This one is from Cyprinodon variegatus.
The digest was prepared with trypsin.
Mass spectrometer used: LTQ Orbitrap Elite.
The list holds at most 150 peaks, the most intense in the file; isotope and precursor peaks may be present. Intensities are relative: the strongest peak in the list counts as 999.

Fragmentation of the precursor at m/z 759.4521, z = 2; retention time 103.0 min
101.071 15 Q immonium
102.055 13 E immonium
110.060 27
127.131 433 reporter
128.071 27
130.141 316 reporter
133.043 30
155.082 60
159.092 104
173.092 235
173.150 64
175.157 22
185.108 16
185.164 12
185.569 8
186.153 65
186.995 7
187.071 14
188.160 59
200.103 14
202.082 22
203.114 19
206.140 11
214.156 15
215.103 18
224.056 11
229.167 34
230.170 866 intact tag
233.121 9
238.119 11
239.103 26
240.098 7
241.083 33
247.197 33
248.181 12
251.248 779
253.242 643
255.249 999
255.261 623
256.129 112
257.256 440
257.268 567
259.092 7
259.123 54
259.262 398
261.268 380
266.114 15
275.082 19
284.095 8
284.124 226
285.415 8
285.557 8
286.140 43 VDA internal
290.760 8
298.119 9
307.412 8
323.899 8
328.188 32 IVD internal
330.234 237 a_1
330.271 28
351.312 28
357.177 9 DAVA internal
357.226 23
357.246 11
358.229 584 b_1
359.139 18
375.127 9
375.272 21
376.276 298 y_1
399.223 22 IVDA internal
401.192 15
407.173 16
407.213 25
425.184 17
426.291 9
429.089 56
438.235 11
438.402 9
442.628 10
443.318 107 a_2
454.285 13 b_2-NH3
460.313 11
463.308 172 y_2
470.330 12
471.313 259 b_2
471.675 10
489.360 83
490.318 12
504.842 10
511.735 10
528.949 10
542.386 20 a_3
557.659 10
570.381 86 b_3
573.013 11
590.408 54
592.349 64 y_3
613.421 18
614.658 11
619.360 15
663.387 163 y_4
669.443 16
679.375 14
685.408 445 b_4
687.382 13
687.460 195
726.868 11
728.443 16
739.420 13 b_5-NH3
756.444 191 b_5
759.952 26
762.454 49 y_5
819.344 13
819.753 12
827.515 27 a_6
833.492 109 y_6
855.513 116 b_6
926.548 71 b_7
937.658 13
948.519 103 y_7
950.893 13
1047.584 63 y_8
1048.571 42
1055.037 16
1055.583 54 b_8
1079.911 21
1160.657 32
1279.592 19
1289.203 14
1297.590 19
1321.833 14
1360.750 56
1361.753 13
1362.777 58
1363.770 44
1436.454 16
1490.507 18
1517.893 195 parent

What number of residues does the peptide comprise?
Number of residues: 10.

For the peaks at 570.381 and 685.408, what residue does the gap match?
The difference is 115.027, which corresponds to aspartate (D), residue mass 115.027.

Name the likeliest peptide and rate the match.
1) (+229.16)-QIVDAVAESK(+229.16), probability 0.99

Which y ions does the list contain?
y1, y2, y3, y4, y5, y6, y7 and y8.